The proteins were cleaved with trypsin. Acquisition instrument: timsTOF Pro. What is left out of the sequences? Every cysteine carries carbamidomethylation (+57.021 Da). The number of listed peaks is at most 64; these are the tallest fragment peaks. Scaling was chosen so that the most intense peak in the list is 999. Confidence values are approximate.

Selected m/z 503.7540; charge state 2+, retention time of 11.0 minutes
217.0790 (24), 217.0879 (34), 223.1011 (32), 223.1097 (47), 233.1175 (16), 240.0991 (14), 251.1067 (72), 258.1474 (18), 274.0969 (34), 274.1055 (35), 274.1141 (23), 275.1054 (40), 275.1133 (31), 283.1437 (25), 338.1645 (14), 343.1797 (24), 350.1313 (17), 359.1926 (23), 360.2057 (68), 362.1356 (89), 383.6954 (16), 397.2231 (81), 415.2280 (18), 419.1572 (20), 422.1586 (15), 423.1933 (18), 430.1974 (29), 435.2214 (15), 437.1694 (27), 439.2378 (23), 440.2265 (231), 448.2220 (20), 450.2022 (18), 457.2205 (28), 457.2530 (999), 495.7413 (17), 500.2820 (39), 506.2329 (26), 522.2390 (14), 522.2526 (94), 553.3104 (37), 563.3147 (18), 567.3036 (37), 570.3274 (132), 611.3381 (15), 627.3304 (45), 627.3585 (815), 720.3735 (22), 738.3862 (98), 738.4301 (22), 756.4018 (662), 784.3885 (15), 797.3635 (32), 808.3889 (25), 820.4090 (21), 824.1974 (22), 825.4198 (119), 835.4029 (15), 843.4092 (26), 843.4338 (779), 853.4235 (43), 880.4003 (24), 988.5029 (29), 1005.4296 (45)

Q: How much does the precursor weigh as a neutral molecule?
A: The m/z less the proton mass (1.00728), all multiplied by 2, is 1005.493 Da.

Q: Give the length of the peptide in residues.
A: Number of residues: 9.

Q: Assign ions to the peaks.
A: 223.1097 (a2) | 251.1067 (b2) | 274.1055 (SEG internal) | 360.2057 (y3) | 362.1356 (b3-H2O) | 419.1572 (b4-H2O) | 437.1694 (b4) | 440.2265 (y4-NH3) | 457.2530 (y4) | 553.3104 (y5-NH3) | 627.3585 (y6) | 738.3862 (y7-H2O) | 756.4018 (y7) | 825.4198 (y8-H2O) | 843.4338 (y8)

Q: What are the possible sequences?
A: YSEGLPGQR, 0.99

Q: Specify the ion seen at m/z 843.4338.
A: You are looking at y8 at m/z 843.4338, which corresponds to the last 8 residues (SEGLPGQR), charge 1+.

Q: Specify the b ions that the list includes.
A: b2 and b4.